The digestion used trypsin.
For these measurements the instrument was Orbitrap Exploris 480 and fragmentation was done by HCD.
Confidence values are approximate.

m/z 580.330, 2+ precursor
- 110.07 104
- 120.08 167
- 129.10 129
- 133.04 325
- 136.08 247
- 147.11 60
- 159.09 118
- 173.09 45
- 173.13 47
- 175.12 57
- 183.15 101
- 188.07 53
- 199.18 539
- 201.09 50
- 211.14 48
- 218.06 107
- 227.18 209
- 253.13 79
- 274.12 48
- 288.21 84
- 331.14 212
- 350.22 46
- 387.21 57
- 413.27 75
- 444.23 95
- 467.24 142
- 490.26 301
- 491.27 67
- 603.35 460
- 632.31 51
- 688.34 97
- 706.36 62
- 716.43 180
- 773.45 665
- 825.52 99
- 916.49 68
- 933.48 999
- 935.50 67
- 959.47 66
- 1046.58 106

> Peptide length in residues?
Its length is 10 residues.

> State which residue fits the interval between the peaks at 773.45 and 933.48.
Gap of 160.03 observed, consistent with residue mass 160.03 for cysteine (C) with carbamidomethylation.

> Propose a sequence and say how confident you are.
LLC[+57.0215]GLLSDRL
Estimated confidence: high, 99%
Could also be: -

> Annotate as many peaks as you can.
* 133.04 = immonium C(cam)
* 199.18 = a2
* 218.06 = C[+57.0215]G internal
* 227.18 = b2
* 274.12 = LC[+57.0215] internal
* 288.21 = y2
* 331.14 = LC[+57.0215]G internal
* 387.21 = b3
* 444.23 = b4
* 467.24 = y8^2
* 490.26 = y4
* 603.35 = y5
* 716.43 = y6
* 773.45 = y7
* 933.48 = y8

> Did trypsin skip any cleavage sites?
After R9; 1 in total.